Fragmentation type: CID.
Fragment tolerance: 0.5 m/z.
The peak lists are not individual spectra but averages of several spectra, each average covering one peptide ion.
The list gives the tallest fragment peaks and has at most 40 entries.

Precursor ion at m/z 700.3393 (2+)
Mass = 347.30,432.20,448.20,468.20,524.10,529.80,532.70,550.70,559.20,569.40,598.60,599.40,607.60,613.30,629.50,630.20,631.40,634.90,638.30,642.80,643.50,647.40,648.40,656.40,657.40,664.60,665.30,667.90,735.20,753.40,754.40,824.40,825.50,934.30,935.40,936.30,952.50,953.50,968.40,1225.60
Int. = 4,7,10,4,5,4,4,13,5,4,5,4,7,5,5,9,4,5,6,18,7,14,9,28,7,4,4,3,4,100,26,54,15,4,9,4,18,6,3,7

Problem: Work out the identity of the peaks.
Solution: 753.40 (y7); 824.40 (y8); 656.40 (y6); 754.40 (y7 isotope); 642.80 (y12 2+); 952.50 (y9); 825.50 (y8 isotope); 647.40 (b6); 550.70 (y10 2+); 448.20 (b4); 630.20 (b6-NH3); 935.40 (y9-NH3); 432.20 (y4); 1225.60 (b12); 657.40 (y6 isotope); 953.50 (y9 isotope); 638.30 (y6-H2O); 613.30 (b12 2+); 559.20 (b5-NH3); 936.30 (y9-NH3 isotope); 569.40 (y5); 968.40 (b9)

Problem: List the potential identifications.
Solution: DANFQAPSHSGIR (confidence 0.99)

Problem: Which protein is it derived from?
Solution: Probable U3 small nucleolar RNA-associated protein 18 (SPBC29A3.06, P78750), residues 209 to 221.

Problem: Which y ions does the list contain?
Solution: y4, y5, y6, y7, y8, y9, y10 and y12.